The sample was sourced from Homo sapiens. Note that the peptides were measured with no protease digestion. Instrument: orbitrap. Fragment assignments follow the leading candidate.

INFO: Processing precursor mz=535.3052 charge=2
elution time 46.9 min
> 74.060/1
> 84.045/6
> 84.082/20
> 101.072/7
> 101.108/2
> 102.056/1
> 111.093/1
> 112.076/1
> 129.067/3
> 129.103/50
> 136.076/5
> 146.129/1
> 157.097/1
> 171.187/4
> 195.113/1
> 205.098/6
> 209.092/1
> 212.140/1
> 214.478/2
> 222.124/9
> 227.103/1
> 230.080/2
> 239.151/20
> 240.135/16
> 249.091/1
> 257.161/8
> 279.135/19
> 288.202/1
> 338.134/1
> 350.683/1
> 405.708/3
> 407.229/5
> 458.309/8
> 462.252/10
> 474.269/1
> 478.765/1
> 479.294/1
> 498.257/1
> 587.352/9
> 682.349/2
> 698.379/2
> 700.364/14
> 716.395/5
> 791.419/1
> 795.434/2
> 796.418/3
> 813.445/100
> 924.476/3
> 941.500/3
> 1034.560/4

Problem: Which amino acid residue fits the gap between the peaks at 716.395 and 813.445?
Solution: The peaks are 97.050 apart, matching proline (P) with residue mass 97.053.

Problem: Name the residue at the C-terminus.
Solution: It is leucine or isoleucine (L/I).

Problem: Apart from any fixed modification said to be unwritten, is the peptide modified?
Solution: None to report.

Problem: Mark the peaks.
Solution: E-H2O immonium (84.05) | K-NH3 immonium (84.08) | Q immonium (101.07) | a(1) (101.11) | E immonium (102.06) | PE-H2O internal (209.09) | PE internal (227.10) | b(2)-H2O (239.15) | b(2)-NH3 (240.14) | b(2) (257.16) | y(2) (288.20) | y(7)²⁺ (407.23) | y(4) (458.31) | y(8)-H2O²⁺ (462.25) | y(5) (587.35) | PEEGLR internal (682.35) | y(6)-H2O (698.38) | y(6) (716.40) | y(7)-H2O (795.43) | y(7)-NH3 (796.42) | y(7) (813.45) | y(8)-NH3 (924.48) | y(8) (941.50)

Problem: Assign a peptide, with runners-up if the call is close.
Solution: KQPEEGLRL
Probability correct: 0.99
Lower-ranked matches: none in contention

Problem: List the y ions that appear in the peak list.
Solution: y2, y4, y5, y6, y7 and y8.

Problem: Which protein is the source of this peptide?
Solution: Condensin-2 complex subunit G2 (NCAPG2, Q86XI2), residues 971 to 979.

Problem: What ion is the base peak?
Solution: The ion at m/z 813.445 is y(7), corresponding to the last 7 residues (PEEGLRL), charge 1+.

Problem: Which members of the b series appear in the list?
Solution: b2.